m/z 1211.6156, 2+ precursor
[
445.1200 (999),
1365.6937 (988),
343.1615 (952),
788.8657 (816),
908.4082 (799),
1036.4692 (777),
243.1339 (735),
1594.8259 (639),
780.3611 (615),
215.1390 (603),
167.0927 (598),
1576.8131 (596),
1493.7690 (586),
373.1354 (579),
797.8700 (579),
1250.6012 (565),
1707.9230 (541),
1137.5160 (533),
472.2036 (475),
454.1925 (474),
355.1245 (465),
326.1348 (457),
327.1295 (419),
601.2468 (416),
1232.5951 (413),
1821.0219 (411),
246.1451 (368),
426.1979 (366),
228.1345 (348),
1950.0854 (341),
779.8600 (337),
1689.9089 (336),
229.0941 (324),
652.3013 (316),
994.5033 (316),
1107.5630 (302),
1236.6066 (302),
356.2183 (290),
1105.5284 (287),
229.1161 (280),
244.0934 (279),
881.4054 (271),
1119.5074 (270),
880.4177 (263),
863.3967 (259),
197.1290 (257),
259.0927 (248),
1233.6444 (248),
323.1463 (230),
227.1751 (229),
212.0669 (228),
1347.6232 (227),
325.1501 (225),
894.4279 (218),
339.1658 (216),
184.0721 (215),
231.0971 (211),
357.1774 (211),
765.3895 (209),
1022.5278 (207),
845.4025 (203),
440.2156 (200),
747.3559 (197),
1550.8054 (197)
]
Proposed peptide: EENVEIH[Carbamidomethyl]QTLDQTLLELNNL
Reliability: 40%
Peak annotations:
[
445.1200 (999) = none,
1365.6937 (988) = none,
343.1615 (952) = y3-NH3,
788.8657 (816) = b13-H2O++,
908.4082 (799) = b7,
1036.4692 (777) = b8,
243.1339 (735) = none,
1594.8259 (639) = none,
780.3611 (615) = none,
215.1390 (603) = none,
167.0927 (598) = none,
1576.8131 (596) = none,
1493.7690 (586) = none,
373.1354 (579) = b3,
797.8700 (579) = b13++,
1250.6012 (565) = b10,
1707.9230 (541) = none,
1137.5160 (533) = b9,
472.2036 (475) = b4,
454.1925 (474) = b4-H2O,
355.1245 (465) = b3-H2O,
326.1348 (457) = none,
327.1295 (419) = none,
601.2468 (416) = b5,
1232.5951 (413) = b10-H2O,
1821.0219 (411) = none,
246.1451 (368) = y2,
426.1979 (366) = none,
228.1345 (348) = y2-H2O,
1950.0854 (341) = none,
779.8600 (337) = none,
1689.9089 (336) = none,
229.0941 (324) = none,
652.3013 (316) = none,
994.5033 (316) = none,
1107.5630 (302) = none,
1236.6066 (302) = none,
356.2183 (290) = internal LLE,
1105.5284 (287) = none,
229.1161 (280) = y2-NH3,
244.0934 (279) = none,
881.4054 (271) = none,
1119.5074 (270) = b9-H2O,
880.4177 (263) = a7,
863.3967 (259) = none,
197.1290 (257) = none,
259.0927 (248) = b2,
1233.6444 (248) = none,
323.1463 (230) = none,
227.1751 (229) = none,
212.0669 (228) = none,
1347.6232 (227) = b11-H2O,
325.1501 (225) = none,
894.4279 (218) = none,
339.1658 (216) = none,
184.0721 (215) = none,
231.0971 (211) = a2,
357.1774 (211) = internal LDQ,
765.3895 (209) = none,
1022.5278 (207) = none,
845.4025 (203) = b14-H2O++,
440.2156 (200) = none,
747.3559 (197) = none,
1550.8054 (197) = none
]

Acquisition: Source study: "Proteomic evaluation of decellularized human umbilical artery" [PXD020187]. Source organism: Homo sapiens. Sample conditions: material: umbilical artery; treatment: native (not decellularized). Digestion enzyme: trypsin. Fragmentation: HCD; instrument: LTQ.